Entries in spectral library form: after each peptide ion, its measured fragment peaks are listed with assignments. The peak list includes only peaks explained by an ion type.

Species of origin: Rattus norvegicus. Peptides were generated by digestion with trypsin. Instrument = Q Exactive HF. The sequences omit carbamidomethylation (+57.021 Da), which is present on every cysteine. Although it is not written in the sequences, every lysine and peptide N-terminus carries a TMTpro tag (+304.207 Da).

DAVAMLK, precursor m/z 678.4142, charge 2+
(1355.8306) 96 <p>
(936.5873) 9 <y6>
(905.5084) 13 <b6>
(792.4247) 19 <b5>
(764.4317) 3 <a5>
(695.4449) 11 <y3>
(661.3843) 19 <b4>
(633.3884) 4 <a4>
(564.4042) 54 <y2>
(491.2784) 3 <b2>
(451.3201) 100 <y1>
(420.2414) 15 <b1>
(392.2466) 6 <a1>
(305.2146) 12 <intact tag>
Confidence: fairly confident, 95%

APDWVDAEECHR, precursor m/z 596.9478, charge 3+
(1201.5054) 2 <y9>
(1015.4260) 16 <y8>
(997.4083) 3 <y8-H2O>
(988.5069) 3 <b6>
(916.3572) 89 <y7>
(899.3314) 9 <y7-NH3>
(898.3464) 3 <y7-H2O>
(873.4785) 3 <b5>
(801.3301) 40 <y6>
(784.3044) 3 <y6-NH3>
(774.4103) 45 <b4>
(756.3986) 2 <b4-H2O>
(746.4158) 19 <a4>
(730.2938) 19 <y5>
(712.2830) 6 <y5-H2O>
(601.2510) 18 <y4>
(588.3312) 100 <b3>
(584.2233) 1 <y4-NH3>
(472.2085) 11 <y3>
(455.1818) 3 <y3-NH3>
(399.1663) 3 <PDW internal>
(376.2515) 48 <b1>
(348.2566) 5 <a1>
(312.1779) 5 <y2>
(305.2144) 4 <intact tag>
(295.1513) 4 <y2-NH3>
(215.1026) 3 <VD internal>
(213.0870) 3 <PD internal>
(187.0714) 2 <DA internal>
(175.1189) 17 <y1>
(159.0916) 70 <imm. W>
(159.0767) 3 <DA-CO internal>
(158.0924) 2 <y1-NH3>
(110.0712) 7 <imm. H>
Confidence: confident, 99%

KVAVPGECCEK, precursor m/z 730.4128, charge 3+
(2189.2202) 33 <p>
(1452.7190) 4 <y10>
(1353.6475) 5 <y9>
(1289.8075) 6 <b7>
(1282.6107) 7 <y8>
(1183.5404) 100 <y7>
(1165.5306) 4 <y7-H2O>
(1086.4883) 9 <y6>
(1006.6905) 71 <b4>
(978.6960) 12 <a4>
(907.6219) 66 <b3>
(900.4235) 12 <y4>
(879.6268) 6 <a3>
(836.5845) 16 <b2>
(740.3939) 11 <y3>
(737.5165) 13 <b1>
(580.3606) 10 <y2>
(451.3199) 23 <y1>
(305.2145) 10 <intact tag>
Confidence: confident, 99%